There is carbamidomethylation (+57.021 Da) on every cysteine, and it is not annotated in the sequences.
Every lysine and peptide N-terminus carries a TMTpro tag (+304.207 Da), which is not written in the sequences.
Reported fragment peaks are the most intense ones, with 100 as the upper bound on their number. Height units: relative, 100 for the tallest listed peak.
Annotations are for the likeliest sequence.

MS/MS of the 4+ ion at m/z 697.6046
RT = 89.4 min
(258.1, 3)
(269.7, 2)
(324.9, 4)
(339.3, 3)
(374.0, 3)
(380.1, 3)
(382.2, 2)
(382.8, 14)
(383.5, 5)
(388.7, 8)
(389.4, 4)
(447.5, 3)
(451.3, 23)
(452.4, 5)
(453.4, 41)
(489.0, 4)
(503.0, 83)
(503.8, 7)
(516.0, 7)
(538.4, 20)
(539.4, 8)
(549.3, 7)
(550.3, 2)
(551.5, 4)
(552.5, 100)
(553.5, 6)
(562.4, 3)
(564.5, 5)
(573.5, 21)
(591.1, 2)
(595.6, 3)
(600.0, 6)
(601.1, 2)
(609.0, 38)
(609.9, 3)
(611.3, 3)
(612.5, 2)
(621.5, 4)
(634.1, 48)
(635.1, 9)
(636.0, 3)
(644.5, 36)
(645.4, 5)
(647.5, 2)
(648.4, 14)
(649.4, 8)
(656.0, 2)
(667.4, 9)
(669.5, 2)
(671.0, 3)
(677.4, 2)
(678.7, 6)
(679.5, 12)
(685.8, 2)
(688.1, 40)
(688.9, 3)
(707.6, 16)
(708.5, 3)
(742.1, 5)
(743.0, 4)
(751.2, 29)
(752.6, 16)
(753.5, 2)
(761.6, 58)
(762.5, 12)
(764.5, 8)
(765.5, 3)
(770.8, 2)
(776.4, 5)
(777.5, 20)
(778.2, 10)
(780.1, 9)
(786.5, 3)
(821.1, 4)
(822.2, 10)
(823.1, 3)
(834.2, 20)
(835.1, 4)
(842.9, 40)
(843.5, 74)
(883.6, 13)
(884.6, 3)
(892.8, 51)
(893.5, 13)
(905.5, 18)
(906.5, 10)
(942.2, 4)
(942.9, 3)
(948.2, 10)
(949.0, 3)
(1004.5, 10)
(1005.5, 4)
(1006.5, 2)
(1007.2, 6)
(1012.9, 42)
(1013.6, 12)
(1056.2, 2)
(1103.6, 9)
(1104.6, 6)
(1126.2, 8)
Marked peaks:
451.3,y1 +K
538.4,y2 +S
667.4,y3 +E
764.5,y4 +P
382.8,y4²⁺
893.5,y5 +E
573.5,y7²⁺ +DH
609.0,y8²⁺ +A
644.5,y9²⁺ +A
688.1,y10²⁺ +S
761.6,y11²⁺ +F
842.9,y12²⁺ +Y
892.8,y13²⁺ +V
549.3,b2 +DE
648.4,b3 +V
776.4,b4 +Q
905.5,b5 +E
1004.5,b6 +V
503.0,b6²⁺
1103.6,b7 +V
552.5,b7²⁺
634.1,b8²⁺ +Y
707.6,b9²⁺ +F
751.2,b10²⁺ +S
822.2,b12²⁺ +AA
948.2,b14²⁺ +DH
1012.9,b15²⁺ +E
1013.6,y6-NH3
752.6,y11-H2O²⁺
883.6,y13-H2O²⁺
777.5,b11-H2O²⁺
452.4,y1 isotope
539.4,y2 isotope
550.3,b2 isotope
765.5,y4 isotope
906.5,b5 isotope
1005.5,b6 isotope
1104.6,b7 isotope
Peptide: DEVQEVVYFSAADHEPESK (prob. 99%)
Monoisotopic mass: 2786.3896 Da
Share of listed intensity explained: 69%
Bond coverage: 16 of 18
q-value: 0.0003
Protein: Secernin-1 (SCRN1, Q12765)
Taxon: Homo sapiens
Observed mass: 2786.389 Da
Order not shown by the fragments: D1-E2, D13-H14

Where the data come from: The specimen is from Homo sapiens. Sample conditions: strain: HEK293T; material: cell lysate, soluble fraction after heating; treatment: thermal gradient 42-62 °C (PISA); fraction: 3. The peptides result from digestion with trypsin. Recorded with CID fragmentation (instrument: Orbitrap Eclipse). Low-resolution MS/MS; allow 0.5 m/z on fragment masses.